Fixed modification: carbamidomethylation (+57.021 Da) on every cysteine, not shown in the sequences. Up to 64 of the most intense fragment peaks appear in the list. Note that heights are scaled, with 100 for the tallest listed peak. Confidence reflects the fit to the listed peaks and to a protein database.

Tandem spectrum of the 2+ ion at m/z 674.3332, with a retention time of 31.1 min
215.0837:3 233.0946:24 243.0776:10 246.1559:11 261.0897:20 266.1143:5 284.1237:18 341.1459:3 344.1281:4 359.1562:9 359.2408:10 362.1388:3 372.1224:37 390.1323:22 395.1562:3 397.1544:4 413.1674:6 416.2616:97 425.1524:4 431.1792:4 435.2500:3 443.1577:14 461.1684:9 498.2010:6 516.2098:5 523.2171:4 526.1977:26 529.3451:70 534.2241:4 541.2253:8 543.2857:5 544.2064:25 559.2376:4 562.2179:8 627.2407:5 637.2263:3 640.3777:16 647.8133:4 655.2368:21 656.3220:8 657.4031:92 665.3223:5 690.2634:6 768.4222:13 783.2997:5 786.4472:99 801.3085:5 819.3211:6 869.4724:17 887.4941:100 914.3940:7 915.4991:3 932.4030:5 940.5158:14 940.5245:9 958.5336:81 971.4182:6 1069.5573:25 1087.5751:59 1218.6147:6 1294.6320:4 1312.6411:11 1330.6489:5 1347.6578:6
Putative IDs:
1. EMEATEQLGLAR, probability 99%
Mods: none | Molecular formula: C55H94N16O21S | Precursor mass error: +1.4 ppm | Intensity explained: 80% | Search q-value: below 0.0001 | Protein match: Phosphonates-binding protein (CCNA_00367, A0A0H3C4D8) | Species: Caulobacter vibrioides | Order taken from the database: A11-R12
Peaks accounted for: a2 at 233.0946, b2-H2O at 243.0776, y2 at 246.1559, b2 at 261.0897, TEQ-H2O internal at 341.1459, TEQ internal at 359.1562, y3 at 359.2408, a3 at 362.1388, b3-H2O at 372.1224, b3 at 390.1323, y4 at 416.2616, EATE internal at 431.1792, y8-H2O++ at 435.2500, b4-H2O at 443.1577, b4 at 461.1684, y5 at 529.3451, a5 at 534.2241, b5-H2O at 544.2064, b5 at 562.2179, y6-NH3 at 640.3777, y6 at 657.4031, parent-H2O++ at 665.3223, y7 at 786.4472, b7-H2O at 801.3085, b7 at 819.3211, y8 at 887.4941, b8-H2O at 914.3940, b8 at 932.4030, y9-H2O at 940.5245, y9 at 958.5336, b9-H2O at 971.4182, y10-H2O at 1069.5573, y10 at 1087.5751, y11 at 1218.6147, parent at 1347.6578

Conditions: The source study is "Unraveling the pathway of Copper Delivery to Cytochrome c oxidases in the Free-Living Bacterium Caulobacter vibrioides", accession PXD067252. Material from Caulobacter vibrioides NA1000 was analysed. Experimental condition: strain: NA1000; material: whole cells. The protein sample was treated with trypsin for digestion. Instrument of acquisition: timsTOF Pro.